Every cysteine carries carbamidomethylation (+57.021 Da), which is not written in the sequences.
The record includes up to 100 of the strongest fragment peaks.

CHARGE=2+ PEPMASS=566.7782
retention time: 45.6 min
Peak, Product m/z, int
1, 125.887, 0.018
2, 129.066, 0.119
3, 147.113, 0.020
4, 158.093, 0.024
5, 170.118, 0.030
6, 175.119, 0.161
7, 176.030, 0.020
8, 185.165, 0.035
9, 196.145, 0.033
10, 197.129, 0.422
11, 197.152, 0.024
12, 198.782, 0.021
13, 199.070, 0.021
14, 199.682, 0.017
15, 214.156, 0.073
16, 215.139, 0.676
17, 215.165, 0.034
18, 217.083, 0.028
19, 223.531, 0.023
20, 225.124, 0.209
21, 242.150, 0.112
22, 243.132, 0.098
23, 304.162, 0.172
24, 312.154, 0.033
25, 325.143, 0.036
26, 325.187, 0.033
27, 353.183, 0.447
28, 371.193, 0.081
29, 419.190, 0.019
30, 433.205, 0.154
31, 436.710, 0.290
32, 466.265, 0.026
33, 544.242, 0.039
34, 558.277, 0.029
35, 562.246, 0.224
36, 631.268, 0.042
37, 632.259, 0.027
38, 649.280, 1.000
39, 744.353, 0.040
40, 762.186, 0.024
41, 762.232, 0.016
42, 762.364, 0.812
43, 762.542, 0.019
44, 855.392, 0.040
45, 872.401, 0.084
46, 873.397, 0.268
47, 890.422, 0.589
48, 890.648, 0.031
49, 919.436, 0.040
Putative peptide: EIQLSEEER
P(correct): 99%
Close rivals: none
Elemental formula: C46H77N13O20; Mass error: +0.9 ppm; Matched intensity: 83%; Bond coverage: 7 of 8; Source protein: ATP synthase subunit b (BV898_14506, A0A9X6NIF1); Position in protein: 64-72; Protein's organism: Hypsibius exemplaris; Measured neutral mass: 1131.542 Da
Assigned peaks: 158.093 [y1-NH3]; 175.119 [y1]; 199.070 [int. SE-H2O]; 214.156 [int. IQ-CO]; 215.139 [a2]; 217.083 [int. SE]; 225.124 [b2-H2O]; 242.150 [int. IQ]; 243.132 [b2]; 304.162 [y2]; 325.143 [y5²⁺]; 353.183 [b3-H2O]; 371.193 [b3]; 433.205 [y3]; 436.710 [y7-H2O²⁺]; 466.265 [b4-H2O]; 544.242 [y4-H2O]; 562.246 [y4]; 631.268 [y5-H2O]; 632.259 [y5-NH3]; 649.280 [y5]; 744.353 [y6-H2O]; 762.364 [y6]; 873.397 [y7-NH3]; 890.422 [y7]

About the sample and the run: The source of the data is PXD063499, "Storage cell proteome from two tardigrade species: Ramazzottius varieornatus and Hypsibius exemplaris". Species listed for the study: Ramazzottius varieornatus and Hypsibius exemplaris. Enzymatic digestion was performed using trypsin. Instrument: Orbitrap Exploris 480 (fragmentation by HCD).